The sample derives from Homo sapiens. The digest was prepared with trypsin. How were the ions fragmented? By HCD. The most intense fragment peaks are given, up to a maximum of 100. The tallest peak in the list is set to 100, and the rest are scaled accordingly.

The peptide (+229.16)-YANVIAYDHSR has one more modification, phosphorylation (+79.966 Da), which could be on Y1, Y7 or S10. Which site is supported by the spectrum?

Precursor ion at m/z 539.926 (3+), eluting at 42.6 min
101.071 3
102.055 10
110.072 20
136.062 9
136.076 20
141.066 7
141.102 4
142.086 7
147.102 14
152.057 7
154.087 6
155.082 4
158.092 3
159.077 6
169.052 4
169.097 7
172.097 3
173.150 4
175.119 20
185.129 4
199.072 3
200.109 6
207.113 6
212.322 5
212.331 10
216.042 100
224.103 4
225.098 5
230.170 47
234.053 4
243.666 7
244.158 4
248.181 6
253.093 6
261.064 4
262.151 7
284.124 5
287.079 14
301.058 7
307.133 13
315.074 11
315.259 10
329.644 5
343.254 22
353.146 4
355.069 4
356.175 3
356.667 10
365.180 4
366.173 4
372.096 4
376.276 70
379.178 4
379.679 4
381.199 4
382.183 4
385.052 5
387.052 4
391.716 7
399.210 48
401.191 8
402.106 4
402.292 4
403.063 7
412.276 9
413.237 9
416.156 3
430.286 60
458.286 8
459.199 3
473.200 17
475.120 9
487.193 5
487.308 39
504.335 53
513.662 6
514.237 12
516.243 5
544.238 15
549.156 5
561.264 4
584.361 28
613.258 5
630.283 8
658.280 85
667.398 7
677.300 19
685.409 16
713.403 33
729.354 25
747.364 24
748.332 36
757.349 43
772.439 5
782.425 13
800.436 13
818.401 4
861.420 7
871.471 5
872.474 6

The site turns out to be Y1: (+229.16)-Y(+79.97)ANVIAYDHSR. The ion evidence from b3 at 658.280, y6 at 748.332 and b4 at 757.349 matches a modified Y1 and not a modification on Y7. y3 at 399.210, b3 at 658.280 and b4 at 757.349 can be explained by Y1 but not by S10.

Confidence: 0.99
Peak assignments: 110.072 -> immonium H | 136.076 -> immonium Y | 158.092 -> y1-17 | 175.119 -> y1 | 200.109 -> y3^2 | 216.042 -> immonium Y(ph) | 230.170 -> cleaved tag | 262.151 -> y2 | 381.199 -> y3-18 | 382.183 -> y3-17 | 399.210 -> y3 | 416.156 -> int YDH | 473.200 -> b1 | 487.193 -> int AYDH | 514.237 -> y4 | 516.243 -> a2 | 544.238 -> b2 | 630.283 -> a3 | 658.280 -> b3 | 677.300 -> y5 | 729.354 -> a4 | 748.332 -> y6 | 757.349 -> b4 | 861.420 -> y7